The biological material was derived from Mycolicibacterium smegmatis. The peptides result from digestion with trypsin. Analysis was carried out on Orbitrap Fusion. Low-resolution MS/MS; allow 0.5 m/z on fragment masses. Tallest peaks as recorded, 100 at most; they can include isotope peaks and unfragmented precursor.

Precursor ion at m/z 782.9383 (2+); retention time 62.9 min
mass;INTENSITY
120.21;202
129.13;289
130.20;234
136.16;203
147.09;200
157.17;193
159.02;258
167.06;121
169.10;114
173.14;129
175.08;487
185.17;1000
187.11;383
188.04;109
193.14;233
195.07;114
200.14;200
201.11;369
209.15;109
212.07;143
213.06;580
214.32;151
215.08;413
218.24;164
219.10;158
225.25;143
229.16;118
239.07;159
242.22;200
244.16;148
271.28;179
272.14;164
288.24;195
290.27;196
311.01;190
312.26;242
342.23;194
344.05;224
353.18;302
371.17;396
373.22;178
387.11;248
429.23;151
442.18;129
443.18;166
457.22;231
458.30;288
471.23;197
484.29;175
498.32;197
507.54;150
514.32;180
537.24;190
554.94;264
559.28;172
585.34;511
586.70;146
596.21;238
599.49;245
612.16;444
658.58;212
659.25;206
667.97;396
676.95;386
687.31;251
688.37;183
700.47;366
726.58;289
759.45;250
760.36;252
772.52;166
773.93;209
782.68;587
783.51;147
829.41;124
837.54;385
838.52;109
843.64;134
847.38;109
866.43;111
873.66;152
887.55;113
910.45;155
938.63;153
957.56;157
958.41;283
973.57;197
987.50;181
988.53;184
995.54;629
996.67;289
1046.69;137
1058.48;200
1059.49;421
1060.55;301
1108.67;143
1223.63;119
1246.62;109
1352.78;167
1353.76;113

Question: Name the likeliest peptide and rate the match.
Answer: LVEDLGTHDALILR (very strong, 99%)

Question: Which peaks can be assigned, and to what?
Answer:
157.17  y1-H2O
175.08  y1
185.17  a2
195.07  b2-H2O
213.06  b2
288.24  y2
342.23  b3
429.23  a4
457.22  b4
498.32  y9^2+
514.32  y4
554.94  y10^2+
585.34  y5
612.16  y11^2+
676.95  y12^2+
700.47  y6
726.58  y13^2+
773.93  p-H2O^2+
837.54  y7
838.52  y7 isotope
847.38  b8-H2O
938.63  y8
995.54  y9
996.67  y9 isotope
1108.67  y10
1223.63  y11
1352.78  y12
1353.76  y12 isotope

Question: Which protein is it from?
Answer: Class II aldolase/adducin (MSMEI_6680, I7GG84), residues 155 to 168.

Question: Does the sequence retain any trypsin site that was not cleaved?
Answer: Zero.